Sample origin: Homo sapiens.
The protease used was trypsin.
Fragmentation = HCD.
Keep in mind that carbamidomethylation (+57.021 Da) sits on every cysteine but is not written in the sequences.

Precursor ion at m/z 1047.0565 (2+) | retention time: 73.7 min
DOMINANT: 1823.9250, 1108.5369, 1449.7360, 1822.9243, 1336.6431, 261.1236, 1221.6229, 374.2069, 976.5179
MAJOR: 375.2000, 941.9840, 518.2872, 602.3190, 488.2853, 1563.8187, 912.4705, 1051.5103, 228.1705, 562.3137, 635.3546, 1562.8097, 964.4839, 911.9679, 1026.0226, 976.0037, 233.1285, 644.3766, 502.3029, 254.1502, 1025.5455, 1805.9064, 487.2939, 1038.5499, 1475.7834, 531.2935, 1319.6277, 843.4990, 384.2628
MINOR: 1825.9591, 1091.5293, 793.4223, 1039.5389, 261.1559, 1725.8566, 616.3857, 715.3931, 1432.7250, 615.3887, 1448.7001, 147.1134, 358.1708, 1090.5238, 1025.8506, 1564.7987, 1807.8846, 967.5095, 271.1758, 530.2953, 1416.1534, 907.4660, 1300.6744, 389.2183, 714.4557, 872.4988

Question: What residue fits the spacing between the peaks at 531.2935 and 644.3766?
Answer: Taking the difference yields 113.0831, in agreement with leucine or isoleucine (L/I), residue mass 113.0841.

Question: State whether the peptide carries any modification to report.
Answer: Yes, it bears carbamylation on the N-terminus.

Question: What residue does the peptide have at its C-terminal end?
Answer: Lysine, symbol K.

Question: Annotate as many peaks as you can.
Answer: 147.11 [y1], 261.16 [y2], 375.20 [y3], 488.29 [y4], 635.35 [y5], 793.42 [y7], 907.47 [y8], 964.48 [y9], 1051.51 [y10], 1108.54 [y11], 1221.62 [y12], 1336.64 [y13], 1449.74 [y14], 1562.81 [y15], 1725.86 [y16], 1822.92 [y17], 911.97 [y17++], 976.00 [y18++], 271.18 [b2], 531.29 [b4], 644.38 [b5], 872.50 [b7], 1300.67 [b12], 358.17 [y3-NH3], 1090.52 [y11-H2O], 1091.53 [y11-NH3], 602.32 [y12-H2O++], 1319.63 [y13-NH3], 1432.73 [y14-NH3], 1805.91 [y17-NH3], 967.51 [y18-NH3++], 254.15 [b2-NH3], 616.39 [a5], 1038.55 [precursor-NH3++], 233.13 [PY-CO internal], 261.12 [PY internal], 374.21 [PYI internal], 389.22 [KPY internal], 487.29 [PYII internal], 502.30 [KPYI internal], 912.47 [y17++ iso1], 1563.82 [y15 iso1], 1823.93 [y17 iso1]

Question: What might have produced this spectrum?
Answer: (carb)-VKPYIIDLGSGNGTFLNNK (99%)

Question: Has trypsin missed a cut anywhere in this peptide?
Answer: It has none.

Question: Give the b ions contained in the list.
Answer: b2, b4, b5, b7 and b12.

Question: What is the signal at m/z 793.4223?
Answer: For m/z 793.4223, the assignment is y7: the last 7 residues (GTFLNNK), charge 1+.